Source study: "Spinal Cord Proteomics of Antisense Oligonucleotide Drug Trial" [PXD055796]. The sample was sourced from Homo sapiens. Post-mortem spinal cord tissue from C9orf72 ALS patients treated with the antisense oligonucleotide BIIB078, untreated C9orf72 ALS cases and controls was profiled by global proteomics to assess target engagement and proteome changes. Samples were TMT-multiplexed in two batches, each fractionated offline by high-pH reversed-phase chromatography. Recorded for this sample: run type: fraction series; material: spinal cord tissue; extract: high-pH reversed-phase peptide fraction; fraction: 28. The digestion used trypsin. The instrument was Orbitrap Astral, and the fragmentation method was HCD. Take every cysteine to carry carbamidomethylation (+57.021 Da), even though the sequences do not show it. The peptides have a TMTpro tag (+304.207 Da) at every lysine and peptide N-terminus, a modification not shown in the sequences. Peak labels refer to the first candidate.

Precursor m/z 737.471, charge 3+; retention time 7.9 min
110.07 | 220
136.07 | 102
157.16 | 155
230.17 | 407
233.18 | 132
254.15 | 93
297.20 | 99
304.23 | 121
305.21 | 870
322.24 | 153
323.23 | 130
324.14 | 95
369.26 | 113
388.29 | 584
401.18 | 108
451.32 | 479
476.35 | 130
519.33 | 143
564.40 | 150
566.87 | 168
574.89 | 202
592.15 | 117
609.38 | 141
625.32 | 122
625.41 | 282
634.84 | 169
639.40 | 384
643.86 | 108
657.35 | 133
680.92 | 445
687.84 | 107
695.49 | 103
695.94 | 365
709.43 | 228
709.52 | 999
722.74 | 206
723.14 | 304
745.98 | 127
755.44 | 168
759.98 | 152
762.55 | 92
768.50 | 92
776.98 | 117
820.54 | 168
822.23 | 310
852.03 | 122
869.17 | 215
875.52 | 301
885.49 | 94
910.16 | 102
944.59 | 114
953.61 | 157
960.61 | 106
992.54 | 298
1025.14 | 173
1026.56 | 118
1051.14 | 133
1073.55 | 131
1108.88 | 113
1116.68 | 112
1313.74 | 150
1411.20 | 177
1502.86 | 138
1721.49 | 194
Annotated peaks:
| m/z | ion |
|---|---|
| 451.32 | y_1+ +K |
| 564.40 | y_2+ +I |
| 369.26 | b_1++ +K |
| 574.89 | b_5++ |
| 639.40 | b_6++ +E |
| 695.94 | b_7++ +L |
| 759.98 | b_8++ +Q |
| 709.52 | a_1+ |
| 305.21 | whole tag |
Sequence: KIQGLELQQIK
Posterior probability: 99%
PTMs: only the fixed ones; Elemental formula: C82[13C]21H179N19[15N]6O26; Theoretical neutral mass: 2209.3980 Da; Matched intensity: 28%; Bond coverage: 7 of 10; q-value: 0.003; Protein's organism: Homo sapiens; Measured neutral mass: 2209.391 Da